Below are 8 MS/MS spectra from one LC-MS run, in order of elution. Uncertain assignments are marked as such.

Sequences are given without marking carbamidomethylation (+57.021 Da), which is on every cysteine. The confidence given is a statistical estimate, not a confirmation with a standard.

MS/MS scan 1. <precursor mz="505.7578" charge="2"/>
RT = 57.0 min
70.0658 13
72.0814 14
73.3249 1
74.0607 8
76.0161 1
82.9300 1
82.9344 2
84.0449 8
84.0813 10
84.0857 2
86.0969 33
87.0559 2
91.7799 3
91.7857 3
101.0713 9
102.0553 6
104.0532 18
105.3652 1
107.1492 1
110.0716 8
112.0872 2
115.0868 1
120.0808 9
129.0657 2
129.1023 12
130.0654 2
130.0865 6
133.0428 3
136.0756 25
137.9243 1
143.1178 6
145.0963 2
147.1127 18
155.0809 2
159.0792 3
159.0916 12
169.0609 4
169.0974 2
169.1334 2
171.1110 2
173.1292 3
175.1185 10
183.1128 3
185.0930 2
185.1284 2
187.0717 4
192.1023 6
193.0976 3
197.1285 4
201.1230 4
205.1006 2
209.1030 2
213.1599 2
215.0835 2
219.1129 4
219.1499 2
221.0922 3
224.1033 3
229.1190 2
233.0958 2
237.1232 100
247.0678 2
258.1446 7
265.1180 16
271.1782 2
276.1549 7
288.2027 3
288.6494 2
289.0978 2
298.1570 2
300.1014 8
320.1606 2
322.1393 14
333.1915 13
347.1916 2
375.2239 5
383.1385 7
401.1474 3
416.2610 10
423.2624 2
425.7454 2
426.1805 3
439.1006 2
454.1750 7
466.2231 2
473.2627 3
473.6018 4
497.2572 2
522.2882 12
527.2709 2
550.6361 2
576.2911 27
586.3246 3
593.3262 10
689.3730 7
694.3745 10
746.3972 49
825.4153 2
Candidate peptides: {"TYGICGAIR": 0.99}
Mods: only the fixed ones
Formula: C43H71N13O13S
Fragment ions: 74.0607: a1; 86.0969: L/I immonium; 101.0713: GA-CO internal; 112.0872: R-NH3 immonium; 129.0657: GA internal; 133.0428: C(cam) immonium; 136.0756: Y immonium; 143.1178: GI-CO internal; 171.1110: GI internal; 175.1185: y1; 185.1284: AI internal; 193.0976: YG-CO internal; 221.0922: YG internal; 237.1232: a2; 265.1180: b2; 271.1782: y2-NH3; 288.2027: y2; 288.6494: y5 2+; 289.0978: CGA internal; 322.1393: b3; 416.2610: y4; 576.2911: y5; 689.3730: y6; 746.3972: y7
Further peaks fit a co-eluting peptide: EGMTAFVEK (2+, m/z 506.24): 147.1127: y1; 187.0717: b2; 276.1549: y2; 375.2239: y3; 522.2882: y4; 593.3262: y5; 694.3745: y6; 825.4153: y7

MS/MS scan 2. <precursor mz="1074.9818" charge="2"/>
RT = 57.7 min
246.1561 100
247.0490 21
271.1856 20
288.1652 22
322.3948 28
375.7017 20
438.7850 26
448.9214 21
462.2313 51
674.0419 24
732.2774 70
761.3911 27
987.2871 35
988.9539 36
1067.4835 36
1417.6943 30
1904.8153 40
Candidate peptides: {"GDRCQDLSVNQDLADTDAR": 0.90}
Mods: only the fixed ones
Formula: C83H137N29O36S
Protein's organism: Mus musculus
Fragment ions: 246.1561: y2; 462.2313: y4; 732.2774: b6; 761.3911: y7; 988.9539: y17 2+; 1417.6943: y13

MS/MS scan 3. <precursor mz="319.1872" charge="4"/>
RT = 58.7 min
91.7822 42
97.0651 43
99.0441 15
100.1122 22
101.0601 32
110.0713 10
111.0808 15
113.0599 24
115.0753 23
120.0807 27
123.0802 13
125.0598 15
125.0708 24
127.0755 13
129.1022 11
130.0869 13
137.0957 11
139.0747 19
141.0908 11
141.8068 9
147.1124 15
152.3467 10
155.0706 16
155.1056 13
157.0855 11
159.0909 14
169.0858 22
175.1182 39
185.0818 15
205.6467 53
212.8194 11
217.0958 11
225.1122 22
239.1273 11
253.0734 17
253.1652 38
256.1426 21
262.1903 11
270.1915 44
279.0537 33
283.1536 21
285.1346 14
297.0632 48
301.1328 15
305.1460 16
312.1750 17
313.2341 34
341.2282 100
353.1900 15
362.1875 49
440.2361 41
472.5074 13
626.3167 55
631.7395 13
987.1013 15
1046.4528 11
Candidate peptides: {"LRAPLPWQHR": 0.99}
Mods: none
Formula: C59H92N20O12
Protein's organism: Mus musculus
Fragment ions: 110.0713: H immonium; 159.0909: W immonium; 175.1182: y1; 253.1652: b2-NH3; 270.1915: b2; 305.1460: y4-NH3 2+; 312.1750: y2; 313.2341: a3; 341.2282: b3; 362.1875: y5 2+; 440.2361: y3; 626.3167: y4

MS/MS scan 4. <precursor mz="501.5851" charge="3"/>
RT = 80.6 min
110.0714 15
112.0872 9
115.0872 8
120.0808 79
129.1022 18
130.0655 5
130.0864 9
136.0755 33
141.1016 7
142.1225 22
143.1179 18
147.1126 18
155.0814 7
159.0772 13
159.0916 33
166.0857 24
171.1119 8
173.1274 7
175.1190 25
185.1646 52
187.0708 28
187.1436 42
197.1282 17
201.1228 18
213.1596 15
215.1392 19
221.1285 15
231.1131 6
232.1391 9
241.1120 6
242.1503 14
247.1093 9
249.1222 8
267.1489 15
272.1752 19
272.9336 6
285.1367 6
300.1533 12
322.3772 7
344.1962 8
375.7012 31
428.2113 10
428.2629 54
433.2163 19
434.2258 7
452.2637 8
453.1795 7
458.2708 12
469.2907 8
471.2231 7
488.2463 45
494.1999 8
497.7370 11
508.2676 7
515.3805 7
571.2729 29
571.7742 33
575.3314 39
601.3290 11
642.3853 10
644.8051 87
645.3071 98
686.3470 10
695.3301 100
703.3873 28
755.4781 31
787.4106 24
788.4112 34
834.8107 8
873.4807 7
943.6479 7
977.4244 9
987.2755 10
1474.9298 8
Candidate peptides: {"ITFFEDRSFQGR": 0.99}
Mods: none
Formula: C68H99N19O20
Fragment ions: 112.0872: R-NH3 immonium; 120.0808: F immonium; 175.1190: y1; 187.1436: a2; 197.1282: b2-H2O; 215.1392: b2; 232.1391: y2; 344.1962: b3-H2O; 375.7012: y6 2+; 433.2163: y7 2+; 497.7370: y8 2+; 571.2729: y9 2+; 571.7742: y9 2+ 13C; 644.8051: y10 2+; 645.3071: y10 2+ 13C; 695.3301: y11 2+

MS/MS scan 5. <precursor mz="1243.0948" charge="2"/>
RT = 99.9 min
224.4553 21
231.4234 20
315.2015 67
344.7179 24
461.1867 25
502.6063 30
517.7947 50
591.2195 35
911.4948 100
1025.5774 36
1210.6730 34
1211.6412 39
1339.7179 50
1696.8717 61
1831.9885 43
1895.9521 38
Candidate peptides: {"CSATGNPTPM[Oxidation]LEWIGGPSGQLPAK": 0.90}
Mods: oxidation on M10
Formula: C107H169N29O35S2
Protein's organism: Mus musculus
Fragment ions: 315.2015: y3; 591.2195: b6; 911.4948: y10; 1210.6730: y12; 1339.7179: y13; 1696.8717: y16

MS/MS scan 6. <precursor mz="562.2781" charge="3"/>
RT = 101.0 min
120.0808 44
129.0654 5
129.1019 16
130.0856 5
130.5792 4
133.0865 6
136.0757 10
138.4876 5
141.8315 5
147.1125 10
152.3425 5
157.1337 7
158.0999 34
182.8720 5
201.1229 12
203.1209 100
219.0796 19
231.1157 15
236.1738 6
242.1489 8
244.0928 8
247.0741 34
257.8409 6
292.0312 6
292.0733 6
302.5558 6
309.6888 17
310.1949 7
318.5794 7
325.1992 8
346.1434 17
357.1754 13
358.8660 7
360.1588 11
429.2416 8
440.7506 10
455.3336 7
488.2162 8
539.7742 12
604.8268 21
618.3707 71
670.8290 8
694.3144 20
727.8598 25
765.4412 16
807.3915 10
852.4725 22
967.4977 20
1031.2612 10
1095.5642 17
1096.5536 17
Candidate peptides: {"MVDMLQDSFPARFK": 0.99}
Mods: none
Formula: C75H117N19O21S2
Protein's organism: Mus musculus
Fragment ions: 120.0808: F immonium; 129.1019: y1-H2O; 130.0856: y1-NH3; 147.1125: y1; 203.1209: a2; 219.0796: DM-CO internal; 231.1157: b2; 242.1489: LQ internal; 244.0928: QD internal; 247.0741: DM internal; 309.6888: y5 2+; 325.1992: PAR internal; 346.1434: b3; 357.1754: LQD internal; 360.1588: DML internal; 488.2162: DMLQ internal; 539.7742: y9-NH3 2+; 604.8268: y10 2+; 618.3707: y5; 727.8598: y12 2+; 765.4412: y6; 852.4725: y7; 967.4977: y8; 1095.5642: y9

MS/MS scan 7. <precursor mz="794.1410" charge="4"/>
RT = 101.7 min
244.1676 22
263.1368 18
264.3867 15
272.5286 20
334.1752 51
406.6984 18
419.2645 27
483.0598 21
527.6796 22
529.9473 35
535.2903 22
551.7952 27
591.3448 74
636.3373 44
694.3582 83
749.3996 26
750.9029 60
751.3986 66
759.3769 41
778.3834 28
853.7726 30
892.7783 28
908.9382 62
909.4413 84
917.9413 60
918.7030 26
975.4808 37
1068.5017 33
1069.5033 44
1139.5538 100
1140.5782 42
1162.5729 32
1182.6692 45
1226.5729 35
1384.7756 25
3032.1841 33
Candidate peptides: {"RYRLPSNVDQSALSCSLSADGM[Oxidation]LTFSGPK": 0.90}
Mods: oxidation on M22
Formula: C134H217N39O46S2
Protein's organism: Mus musculus
Fragment ions: 244.1676: y2; 529.9473: b14 3+; 535.2903: y5; 636.3373: y6; 694.3582: b12 2+; 750.9029: b13 2+; 751.3986: b13 2+ 13C; 908.9382: b16-H2O 2+; 909.4413: b16-NH3 2+; 917.9413: b16 2+; 1068.5017: y10; 1069.5033: y10 13C; 1139.5538: y11; 1162.5729: y12-CH4SO; 1226.5729: y12

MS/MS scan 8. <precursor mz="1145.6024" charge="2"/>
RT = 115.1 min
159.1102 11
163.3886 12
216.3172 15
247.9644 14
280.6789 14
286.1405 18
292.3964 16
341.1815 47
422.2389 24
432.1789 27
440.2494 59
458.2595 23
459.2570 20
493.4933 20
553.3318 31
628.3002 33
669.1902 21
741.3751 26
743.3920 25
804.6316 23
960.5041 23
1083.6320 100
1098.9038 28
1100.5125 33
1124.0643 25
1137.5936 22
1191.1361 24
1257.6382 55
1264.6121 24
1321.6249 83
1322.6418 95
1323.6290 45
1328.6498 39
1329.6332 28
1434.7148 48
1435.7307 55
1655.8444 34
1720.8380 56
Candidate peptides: {"ASVTVLGDILGSAM[Oxidation]QNTQDLLK": 0.60}
Fragment ions: 286.1405: LGD internal; 341.1815: b4-H2O; 440.2494: b5-H2O; 458.2595: b5; 553.3318: b6-H2O; 743.3920: b8; 1257.6382: y12-CH4SO; 1264.6121: y11; 1321.6249: y12; 1434.7148: y13; 1655.8444: y16-CH4SO

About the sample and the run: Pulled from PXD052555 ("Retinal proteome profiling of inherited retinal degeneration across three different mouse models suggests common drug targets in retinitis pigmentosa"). The sample was taken from Mus musculus. Frozen retinas ground in liquid nitrogen, lysed in SDC buffer, reduced with TCEP, alkylated with chloroacetamide, digested with Lys-C and trypsin, desalted on C18; label-free DDA LC-MS/MS on Q Exactive, MaxQuant/MaxLFQ quantification. Sample details: material: retina; genotype: Pde6b rd10 homozygous; health: retinitis pigmentosa model; time: postnatal day 38; setting: dark rearing to postnatal day 28, then cyclic light rearing for 9 days; sex: female. Cleaved with trypsin. MS2 spectra: HCD, acquired on Q Exactive.